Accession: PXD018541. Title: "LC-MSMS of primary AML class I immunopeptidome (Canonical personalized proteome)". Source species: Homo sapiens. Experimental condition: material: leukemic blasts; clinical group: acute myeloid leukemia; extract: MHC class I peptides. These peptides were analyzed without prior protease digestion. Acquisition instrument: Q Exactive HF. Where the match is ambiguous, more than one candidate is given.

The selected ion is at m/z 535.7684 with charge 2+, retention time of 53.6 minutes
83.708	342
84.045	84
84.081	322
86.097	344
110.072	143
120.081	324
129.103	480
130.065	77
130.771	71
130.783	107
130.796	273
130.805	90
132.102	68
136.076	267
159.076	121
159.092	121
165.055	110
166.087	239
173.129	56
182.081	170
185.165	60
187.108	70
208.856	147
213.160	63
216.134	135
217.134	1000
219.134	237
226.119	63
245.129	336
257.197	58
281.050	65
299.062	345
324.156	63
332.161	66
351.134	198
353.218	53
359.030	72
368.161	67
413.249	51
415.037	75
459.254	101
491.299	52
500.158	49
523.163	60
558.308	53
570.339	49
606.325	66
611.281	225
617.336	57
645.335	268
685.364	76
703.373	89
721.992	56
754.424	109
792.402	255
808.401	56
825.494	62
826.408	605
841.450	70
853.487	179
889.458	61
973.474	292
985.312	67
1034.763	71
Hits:
  PFSKKDWY | 99%
Formula: C53H71N11O13 | Precursor mass error: -1.0 ppm | Protein match: Small ribosomal subunit protein eS1 (RPS3A, P61247) | Residues: 24-31 | Observed mass: 1069.522 Da | Order not fixed by the main ion series: K5-D6
Matched peaks: 84.081 is imm(K-17), 120.081 is imm(F), 136.076 is imm(Y), 159.092 is imm(W), 182.081 is y1, 217.134 is a2, 245.129 is b2, 332.161 is b3, 368.161 is y2, 459.254 is int(SKKD), 491.299 is int(FSKK), 558.308 is int(KKDW), 570.339 is b5-18, 611.281 is y4, 685.364 is b6-18, 703.373 is b6, 808.401 is y6-18, 826.408 is y6, 889.458 is b7, 973.474 is y7